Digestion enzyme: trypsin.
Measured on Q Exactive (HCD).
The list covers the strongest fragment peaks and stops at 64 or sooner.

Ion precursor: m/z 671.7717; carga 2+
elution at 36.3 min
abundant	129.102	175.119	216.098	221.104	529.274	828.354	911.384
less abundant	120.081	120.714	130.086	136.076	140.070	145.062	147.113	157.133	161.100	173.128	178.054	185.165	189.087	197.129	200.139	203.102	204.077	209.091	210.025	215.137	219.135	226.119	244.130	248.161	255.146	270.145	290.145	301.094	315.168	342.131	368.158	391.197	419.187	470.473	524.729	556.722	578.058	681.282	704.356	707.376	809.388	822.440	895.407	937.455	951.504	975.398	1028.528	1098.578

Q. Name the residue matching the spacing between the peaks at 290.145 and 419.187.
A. Peak-to-peak difference 129.042; matches glutamate (E), residue mass 129.043.

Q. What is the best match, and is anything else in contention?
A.
- TEHM(ox)FFDEDR (confident)

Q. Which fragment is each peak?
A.
ion	m/z
immonium F	120.081
y1	175.119
a2	203.102
y2	290.145
b3	368.158
y3	419.187
y8-CH4SO^2	524.729
y8^2	556.722
y5	681.282
y6	828.354
y7-CH4SO	911.384
y7	975.398

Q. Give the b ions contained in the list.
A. b3.

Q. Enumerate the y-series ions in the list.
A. y1, y2, y3, y5, y6, y7 and y8.

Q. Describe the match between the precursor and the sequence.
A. The deviation from the calculated m/z of 671.7721 is -0.5 ppm.